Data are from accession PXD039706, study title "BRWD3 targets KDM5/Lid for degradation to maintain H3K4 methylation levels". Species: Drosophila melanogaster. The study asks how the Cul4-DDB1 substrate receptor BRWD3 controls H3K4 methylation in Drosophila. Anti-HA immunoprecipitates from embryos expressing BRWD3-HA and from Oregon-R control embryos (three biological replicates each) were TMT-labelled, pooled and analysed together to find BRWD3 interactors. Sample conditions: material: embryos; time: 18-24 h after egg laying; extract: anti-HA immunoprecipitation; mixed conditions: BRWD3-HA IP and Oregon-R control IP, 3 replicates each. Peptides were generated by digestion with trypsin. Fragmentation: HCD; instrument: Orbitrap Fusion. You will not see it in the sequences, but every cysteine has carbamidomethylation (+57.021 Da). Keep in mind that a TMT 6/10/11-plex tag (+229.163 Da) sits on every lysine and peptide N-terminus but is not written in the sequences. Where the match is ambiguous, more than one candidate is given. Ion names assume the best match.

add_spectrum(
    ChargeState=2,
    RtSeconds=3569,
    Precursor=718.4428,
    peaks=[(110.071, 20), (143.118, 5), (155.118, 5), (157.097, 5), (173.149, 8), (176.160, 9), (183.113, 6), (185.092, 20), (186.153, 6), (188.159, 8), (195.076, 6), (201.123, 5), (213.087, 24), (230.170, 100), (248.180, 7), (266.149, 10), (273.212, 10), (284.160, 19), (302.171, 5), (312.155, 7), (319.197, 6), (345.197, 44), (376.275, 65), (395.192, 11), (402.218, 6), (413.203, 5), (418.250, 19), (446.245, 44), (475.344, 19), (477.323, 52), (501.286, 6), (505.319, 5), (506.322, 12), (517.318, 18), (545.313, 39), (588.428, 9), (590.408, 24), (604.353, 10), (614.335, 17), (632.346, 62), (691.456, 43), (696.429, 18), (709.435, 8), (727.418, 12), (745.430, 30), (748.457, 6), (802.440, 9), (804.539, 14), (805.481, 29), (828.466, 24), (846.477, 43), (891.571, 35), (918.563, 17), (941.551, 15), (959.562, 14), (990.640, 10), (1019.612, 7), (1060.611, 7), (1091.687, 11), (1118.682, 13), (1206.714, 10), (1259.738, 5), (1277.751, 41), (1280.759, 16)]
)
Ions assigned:
  183.113 int TV-H2O
  201.123 int TV
  230.170 tag ion
  284.160 int SIT-H2O
  302.171 int SIT
  345.197 b1
  376.275 y1
  418.250 a2
  446.245 b2
  477.323 y2
  517.318 a3
  545.313 b3
  590.408 y3
  604.353 a4
  614.335 b4-H2O
  632.346 b4
  691.456 y4
  709.435 precursor-H2O 2+
  727.418 b5-H2O
  745.430 b5
  804.539 y5
  828.466 b6-H2O
  846.477 b6
  891.571 y6
  941.551 b7-H2O
  959.562 b7
  990.640 y7
  1060.611 b8
  1091.687 y8
Best candidate: DTVSITITK
Match confidence: 0.99
Other contenders: -
Chemical formula: C58[13C]8H116N12[15N]2O20 | Monoisotopic mass: 1434.8699 Da | Bond coverage: 8 of 8 | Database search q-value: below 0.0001